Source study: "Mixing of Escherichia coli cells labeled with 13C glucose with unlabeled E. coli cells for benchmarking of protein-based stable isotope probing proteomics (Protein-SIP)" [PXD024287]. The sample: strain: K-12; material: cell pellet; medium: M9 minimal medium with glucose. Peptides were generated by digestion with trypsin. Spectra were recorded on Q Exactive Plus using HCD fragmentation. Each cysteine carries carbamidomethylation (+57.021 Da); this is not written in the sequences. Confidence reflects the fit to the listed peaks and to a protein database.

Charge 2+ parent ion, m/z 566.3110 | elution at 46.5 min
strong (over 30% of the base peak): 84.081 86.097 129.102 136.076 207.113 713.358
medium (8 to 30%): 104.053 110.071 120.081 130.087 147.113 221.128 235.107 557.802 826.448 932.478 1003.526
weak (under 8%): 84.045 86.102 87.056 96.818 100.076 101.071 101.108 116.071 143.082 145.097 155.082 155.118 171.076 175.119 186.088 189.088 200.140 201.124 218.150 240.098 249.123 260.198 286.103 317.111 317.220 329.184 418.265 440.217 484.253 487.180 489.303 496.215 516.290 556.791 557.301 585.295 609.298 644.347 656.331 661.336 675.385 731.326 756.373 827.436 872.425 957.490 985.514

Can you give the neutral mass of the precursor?
The m/z less the proton mass (1.00728), all multiplied by 2, is 1130.607 Da.

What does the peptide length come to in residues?
It contains 10 residues.

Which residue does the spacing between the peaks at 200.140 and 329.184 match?
For a gap of 129.044, the match is glutamate (E), with residue mass 129.043.

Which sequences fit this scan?
1. KAEQWATGLK: 0.99

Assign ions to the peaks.
| m/z | ion |
|---|---|
| 84.05 | imm E-H2O |
| 84.08 | imm K-NH3 |
| 86.10 | imm L/I |
| 101.07 | imm Q |
| 101.11 | a1 |
| 129.10 | y1-H2O |
| 130.09 | y1-NH3 |
| 147.11 | y1 |
| 200.14 | b2 |
| 260.20 | y2 |
| 317.22 | y3 |
| 329.18 | b3 |
| 418.27 | y4 |
| 440.22 | b4-NH3 |
| 484.25 | b9-H2O^2 |
| 489.30 | y5 |
| 557.30 | precursor-H2O^2 |
| 557.80 | precursor-NH3^2 |
| 675.39 | y6 |
| 872.43 | b8 |
| 932.48 | y8 |
| 985.51 | b9 |
| 1003.53 | y9 |

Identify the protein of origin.
Outer membrane porin F (ompF, P02931), residues 232 to 241.

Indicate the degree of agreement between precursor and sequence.
From the calculated m/z, 566.3115, an error of -0.8 ppm follows.

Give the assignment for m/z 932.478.
The identity of the m/z 932.478 peak is y8: the last 8 residues (EQWATGLK), charge 1+.

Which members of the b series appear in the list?
b2, b3, b8 and b9.